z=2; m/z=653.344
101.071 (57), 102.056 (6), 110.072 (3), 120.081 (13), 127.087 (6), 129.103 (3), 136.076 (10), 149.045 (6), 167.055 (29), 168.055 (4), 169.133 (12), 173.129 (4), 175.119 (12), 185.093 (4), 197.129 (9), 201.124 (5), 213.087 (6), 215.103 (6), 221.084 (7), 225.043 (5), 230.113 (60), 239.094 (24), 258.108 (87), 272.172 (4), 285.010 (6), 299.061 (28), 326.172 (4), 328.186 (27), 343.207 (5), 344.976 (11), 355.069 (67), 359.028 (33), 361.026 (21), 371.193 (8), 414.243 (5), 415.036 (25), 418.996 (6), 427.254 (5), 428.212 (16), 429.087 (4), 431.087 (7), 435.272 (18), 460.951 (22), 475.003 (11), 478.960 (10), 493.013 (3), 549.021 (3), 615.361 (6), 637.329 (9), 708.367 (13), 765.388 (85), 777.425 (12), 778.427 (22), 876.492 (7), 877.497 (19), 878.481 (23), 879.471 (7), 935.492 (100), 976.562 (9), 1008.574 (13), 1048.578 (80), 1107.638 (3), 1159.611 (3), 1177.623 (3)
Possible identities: {"[+57.0215]-AELGLGASDLFR": 0.70, "AE[+57.0215]LGLGASDLFR": 0.15, "another sequence or form": 0.15}
Localization is not certain.
From protein: Aconitate hydratase B (acnB, Q9I2V5)
Location: 359-370
Protein's organism: Pseudomonas aeruginosa
Ions assigned (top candidate):
175.119  y1
435.272  y3
637.329  y5
708.367  y6
765.388  y7
878.481  y8
935.492  y9
1048.578  y10
1177.623  y11
258.108  b2
371.193  b3
428.212  b4
1159.611  y11-H2O
101.071  a1
230.113  a2
102.056  immonium E
120.081  immonium F

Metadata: The sample under study is from Pseudomonas aeruginosa BWHPSA046. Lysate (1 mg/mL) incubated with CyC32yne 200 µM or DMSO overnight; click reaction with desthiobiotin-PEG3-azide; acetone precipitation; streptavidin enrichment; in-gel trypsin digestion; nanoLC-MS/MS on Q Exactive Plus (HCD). Sample details: strain: PAO1; material: total cell lysate; extract: streptavidin enrichment of desthiobiotin-clicked proteins. Peptides were generated by digestion with trypsin. For these measurements the instrument was Q Exactive Plus. Charge deconvolution was applied to those fragments whose charge was readable.